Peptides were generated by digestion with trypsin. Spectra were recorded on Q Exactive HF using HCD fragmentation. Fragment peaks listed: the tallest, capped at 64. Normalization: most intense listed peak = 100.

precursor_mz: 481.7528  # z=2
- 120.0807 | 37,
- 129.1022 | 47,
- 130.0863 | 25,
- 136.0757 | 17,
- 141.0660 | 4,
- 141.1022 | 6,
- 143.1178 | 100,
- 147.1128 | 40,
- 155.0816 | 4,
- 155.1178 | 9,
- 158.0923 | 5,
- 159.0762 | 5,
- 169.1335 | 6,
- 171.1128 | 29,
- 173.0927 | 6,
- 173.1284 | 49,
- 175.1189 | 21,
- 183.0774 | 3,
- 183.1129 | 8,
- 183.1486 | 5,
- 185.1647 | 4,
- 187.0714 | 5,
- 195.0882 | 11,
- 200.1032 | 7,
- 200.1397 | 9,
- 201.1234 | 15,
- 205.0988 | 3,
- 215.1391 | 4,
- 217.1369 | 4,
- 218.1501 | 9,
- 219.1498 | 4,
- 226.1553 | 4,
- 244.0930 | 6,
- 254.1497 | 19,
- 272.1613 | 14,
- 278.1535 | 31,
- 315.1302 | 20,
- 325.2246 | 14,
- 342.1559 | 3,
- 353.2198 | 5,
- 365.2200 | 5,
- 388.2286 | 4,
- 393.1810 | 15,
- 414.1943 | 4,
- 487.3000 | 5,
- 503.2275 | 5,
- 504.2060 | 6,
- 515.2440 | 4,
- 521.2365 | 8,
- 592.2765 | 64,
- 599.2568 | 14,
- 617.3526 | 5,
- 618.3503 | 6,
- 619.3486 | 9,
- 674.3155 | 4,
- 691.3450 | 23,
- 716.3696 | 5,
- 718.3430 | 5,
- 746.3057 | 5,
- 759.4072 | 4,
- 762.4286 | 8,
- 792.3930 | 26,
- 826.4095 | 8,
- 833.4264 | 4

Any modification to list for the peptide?
Negative.

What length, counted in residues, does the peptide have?
The peptide has 9 residues.

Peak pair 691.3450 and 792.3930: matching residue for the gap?
gap=101.0480; residue=threonine (T); residue mass=101.0477

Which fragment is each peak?
147.1128 [y1 +K] | 278.1535 [y2 +M] | 393.1810 [y3 +D] | 521.2365 [y4 +Q] | 592.2765 [y5 +A] | 691.3450 [y6 +V] | 792.3930 [y7 +T] | 171.1128 [b2 +GL] | 272.1613 [b3 +T] | 129.1022 [y1-H2O] | 130.0863 [y1-NH3] | 503.2275 [y4-H2O] | 674.3155 [y6-NH3] | 254.1497 [b3-H2O] | 353.2198 [b4-H2O] | 143.1178 [a2] | 173.1284 [int. TV-CO] | 183.1129 [int. TV-H2O] | 200.1032 [int. AQ] | 201.1234 [int. TV] | 215.1391 [int. LT] | 244.0930 [int. QD] | 315.1302 [int. AQD]

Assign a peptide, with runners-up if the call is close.
* GLTVAQDMK | high

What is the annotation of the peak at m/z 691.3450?
m/z 691.3450 corresponds to y6, i.e. the last 6 residues (VAQDMK), charge 1+.